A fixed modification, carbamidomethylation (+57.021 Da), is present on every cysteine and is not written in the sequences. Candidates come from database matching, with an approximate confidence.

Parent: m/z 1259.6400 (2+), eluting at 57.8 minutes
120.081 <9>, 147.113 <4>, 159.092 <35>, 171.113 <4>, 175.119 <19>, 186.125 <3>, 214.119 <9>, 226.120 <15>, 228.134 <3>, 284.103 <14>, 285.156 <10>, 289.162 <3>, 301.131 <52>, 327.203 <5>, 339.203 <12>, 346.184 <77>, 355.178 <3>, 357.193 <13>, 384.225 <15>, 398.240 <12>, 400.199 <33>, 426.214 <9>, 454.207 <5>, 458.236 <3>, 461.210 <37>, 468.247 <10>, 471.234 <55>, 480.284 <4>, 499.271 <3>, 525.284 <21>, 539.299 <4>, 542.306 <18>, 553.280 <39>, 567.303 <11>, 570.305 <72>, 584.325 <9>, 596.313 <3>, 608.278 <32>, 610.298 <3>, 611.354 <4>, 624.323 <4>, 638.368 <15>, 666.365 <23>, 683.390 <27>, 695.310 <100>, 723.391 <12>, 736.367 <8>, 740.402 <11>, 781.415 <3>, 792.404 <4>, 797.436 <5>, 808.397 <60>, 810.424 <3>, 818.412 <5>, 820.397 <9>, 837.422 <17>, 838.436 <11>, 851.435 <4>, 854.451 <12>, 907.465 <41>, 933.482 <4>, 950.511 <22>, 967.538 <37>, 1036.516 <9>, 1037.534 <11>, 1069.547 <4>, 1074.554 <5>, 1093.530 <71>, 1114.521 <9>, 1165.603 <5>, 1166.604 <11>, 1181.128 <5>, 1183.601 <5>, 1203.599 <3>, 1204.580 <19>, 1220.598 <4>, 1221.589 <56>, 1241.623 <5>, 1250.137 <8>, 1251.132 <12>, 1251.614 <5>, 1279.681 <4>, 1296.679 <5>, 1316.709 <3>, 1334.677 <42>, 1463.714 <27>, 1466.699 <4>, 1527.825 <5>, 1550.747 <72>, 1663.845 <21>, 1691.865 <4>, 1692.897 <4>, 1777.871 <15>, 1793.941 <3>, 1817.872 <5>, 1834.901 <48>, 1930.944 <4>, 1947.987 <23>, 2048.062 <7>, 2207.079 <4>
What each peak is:
mz,ion
175.12,y1 +R
289.16,y2 +N
346.18,y3 +G
461.21,y4 +D
608.28,y5 +F
695.31,y6 +S
808.40,y7 +L
907.47,y8 +V
1036.52,y9 +E
1093.53,y10 +G
1221.59,y11 +Q
1334.68,y12 +I
1463.71,y13 +E
1550.75,y14 +S
1663.85,y15 +L
1777.87,y16 +N
1834.90,y17 +G
1947.99,y18 +L
171.11,b2 +AV
357.19,b3 +W
471.23,b4 +N
570.31,b5 +V
683.39,b6 +L
740.40,b7 +G
854.45,b8 +N
967.54,b9 +L
1183.60,b11 +SE
1817.87,y17-17
1930.94,y18-17
454.21,b4-17
553.28,b5-17
666.37,b6-17
723.39,b7-17
837.42,b8-17
950.51,b9-17
1037.53,b10-17
1165.60,b11-18
1279.68,b12-17
1691.87,b16-18
542.31,a5
1250.14,precursor-18^2
186.13,NV-28 internal
214.12,NV internal
228.13,NL internal
285.16,LGN internal
301.13,WN internal
327.20,NVL internal
384.23,NVLG internal
398.24,LGNL internal
400.20,VWN internal
499.27,VWNV internal
120.08,imm. F
159.09,imm. W
1166.60,b11-18 isotope
Sequence: AVWNVLGNLSEIQGEVLSFDGNR via the M+1 peak
Confidence: 0.90
Alternative assignments: -
Calculated monoisotopic mass: 2516.2660 Da
Matched intensity: 81%
Species: Homo sapiens
Order not fixed by the main ion series: A1-V2

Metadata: The sample was sourced from Homo sapiens. Enzyme used for proteolysis: trypsin. The fragments were produced by HCD.